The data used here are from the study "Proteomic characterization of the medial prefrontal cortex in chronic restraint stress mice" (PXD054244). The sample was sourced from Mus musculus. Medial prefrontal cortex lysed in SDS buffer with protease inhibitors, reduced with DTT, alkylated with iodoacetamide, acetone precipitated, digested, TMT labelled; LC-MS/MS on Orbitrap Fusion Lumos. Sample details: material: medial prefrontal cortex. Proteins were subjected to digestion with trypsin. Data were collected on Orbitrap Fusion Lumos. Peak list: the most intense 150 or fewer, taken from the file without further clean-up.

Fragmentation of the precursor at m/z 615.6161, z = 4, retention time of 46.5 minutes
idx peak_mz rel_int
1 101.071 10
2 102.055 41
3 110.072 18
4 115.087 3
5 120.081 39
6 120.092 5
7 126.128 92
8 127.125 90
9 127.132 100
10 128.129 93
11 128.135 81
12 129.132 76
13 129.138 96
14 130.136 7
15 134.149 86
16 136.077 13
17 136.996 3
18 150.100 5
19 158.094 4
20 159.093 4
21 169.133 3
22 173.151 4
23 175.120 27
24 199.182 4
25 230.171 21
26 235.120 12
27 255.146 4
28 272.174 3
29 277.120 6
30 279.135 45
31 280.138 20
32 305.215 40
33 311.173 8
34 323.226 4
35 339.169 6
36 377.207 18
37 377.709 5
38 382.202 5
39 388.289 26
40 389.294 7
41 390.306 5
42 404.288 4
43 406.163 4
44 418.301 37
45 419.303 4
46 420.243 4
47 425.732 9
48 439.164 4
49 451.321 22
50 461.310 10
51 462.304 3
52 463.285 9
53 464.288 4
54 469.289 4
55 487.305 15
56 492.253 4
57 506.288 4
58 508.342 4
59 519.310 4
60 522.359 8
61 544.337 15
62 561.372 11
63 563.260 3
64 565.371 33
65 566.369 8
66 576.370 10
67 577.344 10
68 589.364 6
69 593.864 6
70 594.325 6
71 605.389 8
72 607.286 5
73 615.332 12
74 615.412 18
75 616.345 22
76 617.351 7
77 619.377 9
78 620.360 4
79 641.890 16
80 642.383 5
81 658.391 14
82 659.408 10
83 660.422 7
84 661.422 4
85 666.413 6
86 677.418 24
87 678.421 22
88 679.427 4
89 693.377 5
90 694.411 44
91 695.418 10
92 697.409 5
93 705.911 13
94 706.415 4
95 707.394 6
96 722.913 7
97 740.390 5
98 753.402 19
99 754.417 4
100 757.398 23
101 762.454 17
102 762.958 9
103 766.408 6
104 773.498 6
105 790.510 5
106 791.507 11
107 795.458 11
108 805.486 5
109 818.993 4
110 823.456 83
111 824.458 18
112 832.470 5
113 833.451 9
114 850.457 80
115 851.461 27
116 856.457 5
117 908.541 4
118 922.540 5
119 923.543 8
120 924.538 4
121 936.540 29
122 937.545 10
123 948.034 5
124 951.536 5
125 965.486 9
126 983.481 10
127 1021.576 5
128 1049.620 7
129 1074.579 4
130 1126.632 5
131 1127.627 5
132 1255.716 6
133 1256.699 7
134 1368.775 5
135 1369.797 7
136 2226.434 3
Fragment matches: 175.120 is y1 +R | 487.305 is y4 +QAI | 753.402 is y6 +HE | 377.207 is y6(2+) | 850.457 is y7 +P | 425.732 is y7(2+) | 641.890 is y8(2+) +K(tmtpro) | 705.911 is y9(2+) +Q | 762.454 is y10(2+) +L | 818.993 is y11(2+) +L | 948.034 is y13(2+) +EE | 1021.576 is y14(2+) +F | 418.301 is b1 +(tmtpro)-L | 565.371 is b2 +F | 694.411 is b3 +E | 823.456 is b4 +E | 936.540 is b5 +L | 1049.620 is b6 +L | 805.486 is b8(2+) +QK(tmtpro) | 922.540 is b10(2+) +PH | 658.391 is b11(3+) +E | 158.094 is y1-NH3 | 469.289 is y4-H2O | 697.409 is y9-NH3(2+) | 390.306 is a1 | 666.413 is a3 | 795.458 is a4 | 908.541 is a5 | 235.120 is int(PH) | 277.120 is int(FE) | 406.163 is int(FEE) | 561.372 is int(QK(tmtpro)) | 563.260 is int(PHEQA) | 101.071 is immonium Q | 102.055 is immonium E | 110.072 is immonium H | 120.081 is immonium F | 305.215 is whole tag | 126.128 is reporter | 127.125 is reporter | 127.132 is reporter | 128.129 is reporter | 128.135 is reporter | 129.132 is reporter | 129.138 is reporter | 130.136 is reporter | 134.149 is reporter | 377.709 is y6(2+) iso1 | 419.303 is b1 iso1 | 566.369 is b2 iso1 | 695.418 is b3 iso1 | 706.415 is y9(2+) iso1 | 762.958 is y10(2+) iso1 | 824.458 is b4 iso1 | 851.461 is y7 iso1 | 937.545 is b5 iso1
Leading candidate: (tmtpro)-LFEELLQK(tmtpro)PHEQAIR (confident)
Mods: a TMTpro tag on the N-terminus and a TMTpro tag on K8 | Theoretical neutral mass: 2458.4193 Da | Cleavages seen: 12 of 14 | From protein: FHF complex subunit HOOK-interacting protein 2B (Fhip2b, Q80YR2) | Neutral mass: 2458.435 Da | Residues whose order the peaks leave open: Q12-I14